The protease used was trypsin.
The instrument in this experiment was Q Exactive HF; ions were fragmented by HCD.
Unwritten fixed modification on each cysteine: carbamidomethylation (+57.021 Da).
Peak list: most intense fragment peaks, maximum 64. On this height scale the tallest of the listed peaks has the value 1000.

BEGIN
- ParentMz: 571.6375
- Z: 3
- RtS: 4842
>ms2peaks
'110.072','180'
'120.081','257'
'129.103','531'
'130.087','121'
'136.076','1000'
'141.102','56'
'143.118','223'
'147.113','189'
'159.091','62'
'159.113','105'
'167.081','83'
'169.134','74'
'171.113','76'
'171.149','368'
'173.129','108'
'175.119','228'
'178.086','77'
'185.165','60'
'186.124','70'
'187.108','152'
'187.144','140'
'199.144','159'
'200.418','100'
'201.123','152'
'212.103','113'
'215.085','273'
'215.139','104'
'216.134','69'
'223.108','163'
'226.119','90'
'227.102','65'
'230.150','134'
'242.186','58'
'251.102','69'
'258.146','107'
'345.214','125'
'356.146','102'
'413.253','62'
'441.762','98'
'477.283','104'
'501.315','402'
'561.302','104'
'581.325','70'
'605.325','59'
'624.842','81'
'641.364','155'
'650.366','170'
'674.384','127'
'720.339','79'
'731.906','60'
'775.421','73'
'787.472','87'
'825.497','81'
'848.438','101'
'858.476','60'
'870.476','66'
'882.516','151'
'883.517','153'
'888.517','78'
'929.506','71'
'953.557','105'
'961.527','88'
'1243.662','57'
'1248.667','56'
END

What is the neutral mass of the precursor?
First m/z − 1.00728, then × 3: 1711.891 Da.

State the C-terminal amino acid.
The residue is lysine (K).

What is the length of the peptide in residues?
15 amino acid residues.

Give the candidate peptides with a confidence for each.
YSTLSSIIKDTEVEK
Assignment confidence: 99%
Next best: -

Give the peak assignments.
136.076 = Imm-Y | 129.103 = y1-H2O | 147.113 = y1 | 223.108 = a2 | 130.087 = y1-NH3 | 258.146 = y2-H2O | 848.438 = y7 | 961.527 = y8 | 624.842 = y11^2 | 720.339 = y6 | 775.421 = y14^2 | 581.325 = y10^2 | 251.102 = b2 | 731.906 = y13^2 | 605.325 = y5 | 1248.667 = y11

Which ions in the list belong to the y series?
y1, y5, y6, y7, y8, y10, y11, y13 and y14.

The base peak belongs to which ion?
The ion Imm-Y gives the peak at m/z 136.076; it corresponds to the immonium ion of tyrosine.